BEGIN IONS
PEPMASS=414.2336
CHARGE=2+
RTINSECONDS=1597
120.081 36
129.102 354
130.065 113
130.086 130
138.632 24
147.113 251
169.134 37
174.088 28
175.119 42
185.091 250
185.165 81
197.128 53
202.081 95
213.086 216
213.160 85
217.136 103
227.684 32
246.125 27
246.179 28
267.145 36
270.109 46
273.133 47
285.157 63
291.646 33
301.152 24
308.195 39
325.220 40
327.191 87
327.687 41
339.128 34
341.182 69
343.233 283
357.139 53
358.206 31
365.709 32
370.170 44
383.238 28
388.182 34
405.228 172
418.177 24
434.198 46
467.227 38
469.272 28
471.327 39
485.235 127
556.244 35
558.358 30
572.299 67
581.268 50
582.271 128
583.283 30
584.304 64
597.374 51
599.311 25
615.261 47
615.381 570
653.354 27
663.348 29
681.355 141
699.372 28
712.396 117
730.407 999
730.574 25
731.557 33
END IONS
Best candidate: PDGSKPVK
Assignment confidence: secure
Alternative assignments: none found
Chemical formula: C36H62N10O12 | Mass error: -2.7 ppm | Bond coverage: 7 of 7 | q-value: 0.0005 | From protein: Transgelin (TAGLN, Q01995) | Organism: Homo sapiens | Cleavage: one end was not made by the enzyme | Stretches of unproven order: none
Labelled peaks:
730.407  y7
615.381  y6
129.102  y1-H2O
343.233  y3
147.113  y1
185.091  a2
213.086  b2
405.228  p-H2O^2
681.355  b7
130.086  y1-NH3
485.235  b5
712.396  y7-H2O
341.182  b7^2
357.139  b4
197.128  int. PV
597.374  y6-H2O
270.109  b3
325.220  y3-H2O
471.327  y4
308.195  y6^2
467.227  b5-H2O
169.134  int. PV-CO
339.128  b4-H2O
388.182  int. DGSK
291.646  b6^2
365.709  y7^2
558.358  y5
663.348  b7-H2O
246.179  y2

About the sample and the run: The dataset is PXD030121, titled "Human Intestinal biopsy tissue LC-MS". Sample origin: Homo sapiens. Protease: trypsin. Spectra were acquired by HCD fragmentation; the instrument was Orbitrap Exploris 480.